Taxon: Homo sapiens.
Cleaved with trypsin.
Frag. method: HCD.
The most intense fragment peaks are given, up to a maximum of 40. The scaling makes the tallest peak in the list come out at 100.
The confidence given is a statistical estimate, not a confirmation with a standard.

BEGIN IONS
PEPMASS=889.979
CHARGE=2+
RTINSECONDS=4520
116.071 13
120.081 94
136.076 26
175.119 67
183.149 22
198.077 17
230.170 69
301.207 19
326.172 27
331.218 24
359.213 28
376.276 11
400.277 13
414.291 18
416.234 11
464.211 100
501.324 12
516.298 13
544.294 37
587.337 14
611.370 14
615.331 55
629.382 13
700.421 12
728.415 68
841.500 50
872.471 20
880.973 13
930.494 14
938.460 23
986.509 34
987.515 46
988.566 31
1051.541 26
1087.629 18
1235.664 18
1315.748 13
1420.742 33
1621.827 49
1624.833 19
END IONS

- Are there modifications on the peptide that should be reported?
  Yes, the peptide carries a TMT 6/10/11-plex tag on the N-terminus.

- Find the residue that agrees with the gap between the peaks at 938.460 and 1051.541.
  Subtraction gives 113.081, which matches the residue mass of leucine or isoleucine (L/I) (113.084).

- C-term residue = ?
  R = arginine.

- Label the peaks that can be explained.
  y1 +R (175.119), y4 +SSD (464.211), y8 (938.460), y9 +I (1051.541), y11 +AI (1235.664), y13 +GQ (1420.742), b1 +[+229.1629]-E (359.213), b2 +G (416.234), b3 +Q (544.294), b4 +A (615.331), b5 +I (728.415), b6 +I (841.500), b7 +F (988.566), b8 +V (1087.629), b10 +ID (1315.748), a1 (331.218), a3 (516.298), a4 (587.337), a5 (700.421), parent-H2O++ (880.973), immonium F (120.081), tag ion (230.170)

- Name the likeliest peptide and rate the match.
  #1 [+229.1629]-EGQAIIFVIDSSDR (0.99)

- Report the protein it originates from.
  ADP-ribosylation factor-like protein 6 (ARL6, Q9H0F7), residues 86 to 99.

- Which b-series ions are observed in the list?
  b1, b2, b3, b4, b5, b6, b7, b8 and b10.

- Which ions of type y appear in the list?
  y1, y4, y8, y9, y11 and y13.

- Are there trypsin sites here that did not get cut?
  Missed cleavages: none.